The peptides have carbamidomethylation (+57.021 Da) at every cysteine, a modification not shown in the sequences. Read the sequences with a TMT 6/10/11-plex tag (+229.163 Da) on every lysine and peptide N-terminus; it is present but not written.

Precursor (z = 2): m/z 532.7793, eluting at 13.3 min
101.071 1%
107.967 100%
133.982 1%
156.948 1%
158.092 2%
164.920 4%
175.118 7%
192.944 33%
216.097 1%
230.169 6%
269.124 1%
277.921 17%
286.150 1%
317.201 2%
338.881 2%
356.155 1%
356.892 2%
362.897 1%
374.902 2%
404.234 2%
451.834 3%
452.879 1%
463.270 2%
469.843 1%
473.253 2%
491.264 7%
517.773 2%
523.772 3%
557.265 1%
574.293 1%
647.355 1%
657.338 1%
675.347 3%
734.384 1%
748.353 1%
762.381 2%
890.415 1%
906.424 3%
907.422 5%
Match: SSSPSSQR (99%)
Modified residues: only the fixed ones
Elemental formula: C39[13C]4H74N13[15N]O17
Theoretical neutral mass: 1063.5461 Da
Precursor error: -1.9 ppm
Intensity explained: 20%
Bond coverage: 6 of 7
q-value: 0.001
Precursor neutral mass: 1063.544 Da
Residues the ladder does not order: P4-S5
Interpreted peaks:
  175.118 y1
  491.264 b3
  230.169 whole tag
  523.772 p-H2O++
  675.347 b5
  158.092 y1-NH3
  762.381 b6
  404.234 b2
  473.253 b3-H2O
  463.270 a3
  317.201 b1
  657.338 b5-H2O
  574.293 y5
  557.265 y5-NH3
  734.384 a6
  286.150 y2-NH3
  647.355 a5
  101.071 immonium Q
  748.353 y7

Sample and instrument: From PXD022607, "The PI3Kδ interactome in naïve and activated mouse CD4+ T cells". The origin of the sample is Mus musculus. The sample: material: CD4+ T cell blasts; extract: streptavidin affinity purification; mixed: p110δ-AviTag vs control pull-down, unstimulated vs TCR-stimulated. For digestion, trypsin was used. Instrument: Q Exactive Plus (fragmentation by HCD).